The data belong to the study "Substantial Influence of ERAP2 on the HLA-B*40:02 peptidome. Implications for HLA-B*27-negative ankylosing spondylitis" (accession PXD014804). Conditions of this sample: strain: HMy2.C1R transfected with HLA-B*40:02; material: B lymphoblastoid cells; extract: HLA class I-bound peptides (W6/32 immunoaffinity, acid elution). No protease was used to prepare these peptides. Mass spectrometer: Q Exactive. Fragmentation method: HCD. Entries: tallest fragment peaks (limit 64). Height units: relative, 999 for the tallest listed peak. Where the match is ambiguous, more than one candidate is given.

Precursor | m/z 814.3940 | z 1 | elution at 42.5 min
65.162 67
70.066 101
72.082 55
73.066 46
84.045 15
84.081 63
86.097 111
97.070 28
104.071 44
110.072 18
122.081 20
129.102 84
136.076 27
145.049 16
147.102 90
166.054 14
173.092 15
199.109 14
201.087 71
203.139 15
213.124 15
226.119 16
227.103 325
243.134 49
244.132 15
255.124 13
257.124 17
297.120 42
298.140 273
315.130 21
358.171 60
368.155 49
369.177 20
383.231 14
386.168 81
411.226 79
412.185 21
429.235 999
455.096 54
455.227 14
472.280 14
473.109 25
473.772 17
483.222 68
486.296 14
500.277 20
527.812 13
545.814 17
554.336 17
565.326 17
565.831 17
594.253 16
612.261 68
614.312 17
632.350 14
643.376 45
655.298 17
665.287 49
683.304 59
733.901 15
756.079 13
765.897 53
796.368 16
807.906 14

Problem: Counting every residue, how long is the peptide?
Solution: 9 residues.

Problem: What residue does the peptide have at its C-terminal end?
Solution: Leucine or isoleucine, L/I.

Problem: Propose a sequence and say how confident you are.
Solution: AEGGAPEAI
Match confidence: secure, 99%

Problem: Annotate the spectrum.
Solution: 70.066 -> imm P, 84.045 -> imm E-H2O, 86.097 -> imm L/I, 173.092 -> a_2+, 199.109 -> internal-PE-CO, 201.087 -> b_2+, 203.139 -> y_2+, 226.119 -> internal-GAP, 227.103 -> internal-PE, 297.120 -> b_4-H2O+, 298.140 -> internal-APE, 315.130 -> b_4+, 358.171 -> a_5+, 368.155 -> b_5-H2O+, 369.177 -> internal-APEA, 386.168 -> b_5+, 411.226 -> y_4-H2O+, 429.235 -> y_4+, 455.227 -> a_6+, 483.222 -> b_6+, 500.277 -> y_5+, 594.253 -> b_7-H2O+, 612.261 -> b_7+, 614.312 -> y_7+, 665.287 -> b_8-H2O+, 683.304 -> b_8+

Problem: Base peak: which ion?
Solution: The peak at m/z 429.235 is the ion y_4+, which here means the last 4 residues (PEAI), charge 1+.

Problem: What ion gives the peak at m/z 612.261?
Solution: It is b_7+ at m/z 612.261: the first 7 residues (AEGGAPE), charge 1+.